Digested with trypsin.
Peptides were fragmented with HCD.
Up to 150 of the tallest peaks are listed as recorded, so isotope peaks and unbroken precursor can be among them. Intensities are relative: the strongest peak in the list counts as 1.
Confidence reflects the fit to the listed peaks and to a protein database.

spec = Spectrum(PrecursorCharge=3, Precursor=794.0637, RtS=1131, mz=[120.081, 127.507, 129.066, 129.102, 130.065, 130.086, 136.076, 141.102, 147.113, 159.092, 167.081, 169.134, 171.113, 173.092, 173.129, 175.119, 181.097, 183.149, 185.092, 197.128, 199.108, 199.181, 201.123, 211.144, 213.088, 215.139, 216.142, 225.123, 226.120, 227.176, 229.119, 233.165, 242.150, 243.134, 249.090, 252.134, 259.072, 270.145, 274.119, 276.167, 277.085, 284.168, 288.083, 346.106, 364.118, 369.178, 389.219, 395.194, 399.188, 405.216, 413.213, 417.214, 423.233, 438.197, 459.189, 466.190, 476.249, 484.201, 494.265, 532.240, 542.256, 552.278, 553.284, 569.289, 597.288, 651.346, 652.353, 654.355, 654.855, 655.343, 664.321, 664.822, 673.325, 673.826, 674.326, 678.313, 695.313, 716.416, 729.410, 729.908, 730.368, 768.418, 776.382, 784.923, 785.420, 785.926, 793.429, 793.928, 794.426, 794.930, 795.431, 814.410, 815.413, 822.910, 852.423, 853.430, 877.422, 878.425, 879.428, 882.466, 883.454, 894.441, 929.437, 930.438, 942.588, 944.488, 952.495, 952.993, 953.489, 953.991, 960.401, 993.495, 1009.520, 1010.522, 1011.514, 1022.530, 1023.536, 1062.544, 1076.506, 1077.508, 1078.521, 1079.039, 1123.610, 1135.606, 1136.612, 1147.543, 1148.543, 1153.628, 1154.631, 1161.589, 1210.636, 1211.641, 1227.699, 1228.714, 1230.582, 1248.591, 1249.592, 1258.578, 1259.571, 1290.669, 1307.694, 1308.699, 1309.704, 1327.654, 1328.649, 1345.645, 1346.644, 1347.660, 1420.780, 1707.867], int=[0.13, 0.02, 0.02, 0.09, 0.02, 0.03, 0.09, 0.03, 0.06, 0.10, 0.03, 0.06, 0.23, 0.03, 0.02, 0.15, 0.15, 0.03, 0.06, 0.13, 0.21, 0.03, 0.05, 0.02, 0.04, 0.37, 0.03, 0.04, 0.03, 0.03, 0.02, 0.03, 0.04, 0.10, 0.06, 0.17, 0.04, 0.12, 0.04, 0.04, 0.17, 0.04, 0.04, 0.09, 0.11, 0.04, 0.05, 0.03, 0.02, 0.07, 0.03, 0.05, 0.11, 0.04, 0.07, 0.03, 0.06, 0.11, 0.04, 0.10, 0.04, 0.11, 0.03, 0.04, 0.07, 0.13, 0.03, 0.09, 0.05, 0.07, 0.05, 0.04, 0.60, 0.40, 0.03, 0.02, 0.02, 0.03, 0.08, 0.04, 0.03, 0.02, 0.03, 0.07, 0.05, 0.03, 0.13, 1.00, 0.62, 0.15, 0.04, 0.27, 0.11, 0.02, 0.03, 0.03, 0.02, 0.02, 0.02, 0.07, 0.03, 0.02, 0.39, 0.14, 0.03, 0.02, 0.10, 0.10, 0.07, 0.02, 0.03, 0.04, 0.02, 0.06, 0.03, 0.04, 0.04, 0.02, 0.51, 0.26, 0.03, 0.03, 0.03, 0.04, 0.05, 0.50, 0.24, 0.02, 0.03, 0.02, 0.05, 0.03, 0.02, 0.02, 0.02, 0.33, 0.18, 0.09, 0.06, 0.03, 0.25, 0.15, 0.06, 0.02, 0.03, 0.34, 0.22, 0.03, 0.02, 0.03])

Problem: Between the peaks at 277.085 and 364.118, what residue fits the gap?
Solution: A gap of 87.033 fits serine (S), residue mass 87.032.

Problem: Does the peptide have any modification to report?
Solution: Yes, the peptide carries oxidation on M1.

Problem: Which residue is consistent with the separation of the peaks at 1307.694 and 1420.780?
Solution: Taking the difference yields 113.086, in agreement with leucine or isoleucine (L/I), residue mass 113.084.

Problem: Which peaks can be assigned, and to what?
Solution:
* 129.102 = y1-H2O
* 130.086 = y1-NH3
* 147.113 = y1
* 213.088 = b2-CH4SO
* 249.090 = a2
* 259.072 = b2-H2O
* 277.085 = b2
* 284.168 = y2
* 288.083 = GDD internal
* 346.106 = b3-H2O
* 364.118 = b3
* 369.178 = PVGD internal
* 413.213 = y3
* 459.189 = b4-H2O
* 484.201 = PVGDD internal
* 542.256 = y4
* 597.288 = PVGDDL internal
* 654.355 = y11^2
* 654.855 = y11^2+i
* 655.343 = y5
* 673.325 = b6
* 674.326 = b6+i
* 768.418 = y6
* 882.466 = y7
* 952.495 = y17^2
* 952.993 = y17^2+i
* 953.489 = y17^2+2i
* 953.991 = y17^2+3i
* 960.401 = b9
* 993.495 = y8-NH3
* 1010.522 = y8
* 1123.610 = y9
* 1210.636 = y10
* 1211.641 = y10+i
* 1290.669 = y11-NH3
* 1307.694 = y11
* 1308.699 = y11+i
* 1309.704 = y11+2i
* 1420.780 = y12
* 1707.867 = y15

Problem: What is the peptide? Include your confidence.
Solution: M[Oxidation]ESLPVGDDLPSLQNLLEEHK (confidence 99%)

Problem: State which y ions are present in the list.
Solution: y1, y2, y3, y4, y5, y6, y7, y8, y9, y10, y11, y12, y15 and y17.

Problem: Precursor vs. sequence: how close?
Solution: Using the theoretical m/z of 794.0615, one obtains an error of +2.7 ppm.

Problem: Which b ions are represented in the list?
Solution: b2, b3, b6 and b9.